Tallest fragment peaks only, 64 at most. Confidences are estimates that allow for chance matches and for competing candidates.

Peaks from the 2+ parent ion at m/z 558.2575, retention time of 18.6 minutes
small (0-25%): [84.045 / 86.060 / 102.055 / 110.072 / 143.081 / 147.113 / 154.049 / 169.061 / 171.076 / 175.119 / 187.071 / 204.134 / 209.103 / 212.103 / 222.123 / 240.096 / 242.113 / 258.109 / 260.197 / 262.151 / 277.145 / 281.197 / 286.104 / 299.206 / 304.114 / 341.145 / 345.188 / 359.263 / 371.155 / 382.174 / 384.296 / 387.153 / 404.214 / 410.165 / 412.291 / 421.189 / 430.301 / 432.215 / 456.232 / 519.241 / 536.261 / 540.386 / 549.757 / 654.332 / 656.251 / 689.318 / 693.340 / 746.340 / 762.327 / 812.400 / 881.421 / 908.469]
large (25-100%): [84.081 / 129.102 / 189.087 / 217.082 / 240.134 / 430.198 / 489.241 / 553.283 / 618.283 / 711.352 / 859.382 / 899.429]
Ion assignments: 84.05 -> Imm-E-H2O, 102.06 -> Imm-E, 110.07 -> Imm-H, 175.12 -> y1, 189.09 -> a2, 217.08 -> b2, 262.15 -> y2, 277.15 -> y5^2, 286.10 -> b3-H2O, 304.11 -> b3, 387.15 -> b4-H2O, 456.23 -> y4, 536.26 -> y5-NH3, 553.28 -> y5, 654.33 -> y6, 693.34 -> y7-H2O, 711.35 -> y7, 812.40 -> y8, 881.42 -> y9-H2O, 899.43 -> y9
Candidate peptides:
* SESTGTPGHSR - 99%
Modified residues: none | Monoisotopic mass: 1114.5003 Da | Precursor error: +0.1 ppm | Intensity explained: 28% | Bonds covered: 8 of 10 | Precursor neutral mass: 1114.500 Da | Stretches of unproven order: S1-E2, G8-H9
Probable second peptide in the scan: EKPDQDAEGK (2+), giving 147.11 -> y1, 204.13 -> y2, 404.21 -> y4, 519.24 -> y5, 762.33 -> y7, 859.38 -> y8

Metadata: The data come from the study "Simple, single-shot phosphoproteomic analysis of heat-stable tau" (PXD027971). The study's record names Macaca mulatta and Rattus norvegicus. Sample conditions: material: dorsolateral prefrontal cortex; time: 25.3 years of age; age group: aged; extract: heat-stable fraction, total lysate (unenriched). The proteins underwent trypsin digestion. MS instrument: Q Exactive.